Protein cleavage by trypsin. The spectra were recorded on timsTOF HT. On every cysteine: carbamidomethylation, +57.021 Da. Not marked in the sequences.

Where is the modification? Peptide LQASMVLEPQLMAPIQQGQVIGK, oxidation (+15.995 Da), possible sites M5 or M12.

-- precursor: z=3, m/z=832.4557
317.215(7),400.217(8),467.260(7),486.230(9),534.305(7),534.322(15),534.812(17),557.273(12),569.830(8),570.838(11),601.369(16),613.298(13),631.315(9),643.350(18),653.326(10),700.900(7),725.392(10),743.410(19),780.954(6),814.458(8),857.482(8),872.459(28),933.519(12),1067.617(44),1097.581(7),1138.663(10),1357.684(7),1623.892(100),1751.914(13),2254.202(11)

The peptide is LQASMVLEPQLM[+15.9949]APIQQGQVIGK; the site is M12. The ion evidence from b7 at 743.410, b8 at 872.459 and y15 at 1623.892 matches a modified M12 and not a modification on M5.

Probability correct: 99%
Matched peaks:
m/z 317.215: y3 +IGK
m/z 601.369: y6 +GQV
m/z 857.482: y8 +QQ
m/z 1067.617: y10 +PI
m/z 534.322: y10++
m/z 1138.663: y11 +A
m/z 569.830: y11++
m/z 643.350: y12++ +M[+15.9949]
m/z 1623.892: y15 +PQL
m/z 933.519: y17++ +LE
m/z 2254.202: y21
m/z 400.217: b4
m/z 743.410: b7 +MVL
m/z 872.459: b8 +E
m/z 1097.581: b10 +PQ
m/z 1357.684: b12 +LM[+15.9949]
m/z 613.298: b6-NH3
m/z 725.392: b7-H2O
m/z 467.260: int. PIQQ
m/z 557.273: int. PQLM[+15.9949]A